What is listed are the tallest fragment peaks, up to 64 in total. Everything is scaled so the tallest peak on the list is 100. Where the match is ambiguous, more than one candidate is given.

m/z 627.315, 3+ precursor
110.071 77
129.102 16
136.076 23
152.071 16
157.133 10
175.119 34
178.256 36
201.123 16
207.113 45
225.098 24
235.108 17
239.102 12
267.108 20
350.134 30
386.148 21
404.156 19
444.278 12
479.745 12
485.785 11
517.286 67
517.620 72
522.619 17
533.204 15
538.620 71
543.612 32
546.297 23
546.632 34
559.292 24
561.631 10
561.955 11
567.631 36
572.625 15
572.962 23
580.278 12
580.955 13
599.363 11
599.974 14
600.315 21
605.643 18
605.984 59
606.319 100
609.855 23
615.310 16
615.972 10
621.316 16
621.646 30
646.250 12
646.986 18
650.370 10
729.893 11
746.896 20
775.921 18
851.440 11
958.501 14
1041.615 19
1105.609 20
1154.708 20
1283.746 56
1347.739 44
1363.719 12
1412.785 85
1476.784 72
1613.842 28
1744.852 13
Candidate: YSH(ox)EEIAM(ox)ATVTALRR
Probability: 40%
Observed mass: 1878.923 Da
Peak labels: 175.12: y1+ +R; 444.28: y8++; 1105.61: y10+ +AM(ox); 609.86: y11++ +I; 1347.74: y12+ +E; 1476.78: y13+ +E; 572.96: y15+++ +SH(ox); 404.16: b3+ +YSH(ox); 533.20: b4+ +E; 267.11: b4++; 599.36: y5-NH3+; 1041.62: y10-CH4SO+; 1154.71: y11-CH4SO+; 1283.75: y12-CH4SO+; 1412.79: y13-CH4SO+; 729.89: y13-H2O++; 386.15: b3-H2O+; 605.98: prec-CH4SO+++; 621.32: prec-H2O+++; 621.65: prec-NH3+++; 110.07: Imm-H; 136.08: Imm-Y; 606.32: prec-CH4SO+++ iso1

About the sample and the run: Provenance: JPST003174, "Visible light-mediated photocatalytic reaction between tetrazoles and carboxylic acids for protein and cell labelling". Sample conditions: material: aldolase protein. Digest: trypsin. Peptide fragmentation: HCD.